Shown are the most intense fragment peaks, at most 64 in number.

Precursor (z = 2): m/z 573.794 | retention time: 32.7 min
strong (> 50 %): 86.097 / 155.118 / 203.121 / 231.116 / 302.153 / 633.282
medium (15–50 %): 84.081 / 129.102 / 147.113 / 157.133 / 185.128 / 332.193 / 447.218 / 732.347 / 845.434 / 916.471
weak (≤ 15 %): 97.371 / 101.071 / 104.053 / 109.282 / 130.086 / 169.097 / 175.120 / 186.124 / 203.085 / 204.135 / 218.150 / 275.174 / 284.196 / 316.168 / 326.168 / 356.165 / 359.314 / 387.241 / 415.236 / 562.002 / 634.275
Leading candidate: VMALVGEN[Deamidated]GAGK
Reliability: 0.99
Also possible: n/a
Mods: deamidation on N8
Share of listed intensity explained: 81%
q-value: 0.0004
Protein's organism: Escherichia coli
Measured neutral mass: 1145.573 Da
Labelled peaks:
- 147.113: y(1)
- 204.135: y(2)
- 275.174: y(3)
- 332.193: y(4)
- 447.218: y(5)
- 633.282: y(7)
- 732.347: y(8)
- 845.434: y(9)
- 916.471: y(10)
- 231.116: b(2)
- 302.153: b(3)
- 415.236: b(4)
- 129.102: y(1)-H2O
- 130.086: y(1)-NH3
- 186.124: y(2)-H2O
- 203.121: a(2)
- 387.241: a(4)
- 157.133: internal AL-CO
- 185.128: internal AL
- 203.085: internal MA
- 284.196: internal ALV
- 316.168: internal MAL
- 84.081: imm(K-NH3)
- 86.097: imm(L/I)
- 104.053: imm(M)

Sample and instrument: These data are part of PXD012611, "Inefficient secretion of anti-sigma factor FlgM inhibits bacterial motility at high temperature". This sample is of Escherichia coli origin. Recorded for this sample: run type: fraction series; material: cells; pool: peptides of all growth temperatures (37°C and 42°C); extract: high pH reversed-phase peptide fraction. Digested with trypsin. Analysis was carried out on Q Exactive.